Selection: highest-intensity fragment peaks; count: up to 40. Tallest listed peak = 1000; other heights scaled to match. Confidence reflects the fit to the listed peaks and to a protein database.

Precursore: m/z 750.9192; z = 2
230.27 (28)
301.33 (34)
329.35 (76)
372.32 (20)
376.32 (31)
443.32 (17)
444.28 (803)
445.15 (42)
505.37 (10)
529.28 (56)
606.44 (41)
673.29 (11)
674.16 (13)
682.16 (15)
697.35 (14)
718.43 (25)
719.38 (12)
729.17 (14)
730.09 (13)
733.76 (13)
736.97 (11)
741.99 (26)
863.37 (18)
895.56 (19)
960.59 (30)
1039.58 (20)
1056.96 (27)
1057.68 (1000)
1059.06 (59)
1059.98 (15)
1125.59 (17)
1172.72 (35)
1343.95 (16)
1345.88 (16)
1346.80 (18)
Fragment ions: 301.33 a1; 329.35 b1; 376.32 y1; 444.28 b2; 445.15 b2 13C; 505.37 y2; 529.28 y7++; 606.44 y3; 718.43 y4-NH3; 719.38 y4-NH3 13C; 741.99 precursor-H2O++; 895.56 b6; 960.59 y6; 1039.58 y7-H2O; 1057.68 y7; 1125.59 b8; 1172.72 y8
Leading candidate: (tmt)-VDPPQETEK(tmt) (99%)
PTMs: a TMT 6/10/11-plex tag on the N-terminus and a TMT 6/10/11-plex tag on K9 | Formula: C60[13C]8H111N13[15N]2O22 | Share of listed intensity explained: 87% | Backbone bonds with an ion: 6 of 8 | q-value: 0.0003 | Order not fixed by the main ion series: P4-E6

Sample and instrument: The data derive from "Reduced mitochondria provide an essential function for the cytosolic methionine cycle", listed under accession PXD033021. Sample origin: Paratrimastix pyriformis. Cleavage enzyme: trypsin. Instrument used: Orbitrap Fusion. Fragmentation used: CID. MS2 resolution: low (0.5 m/z tolerance).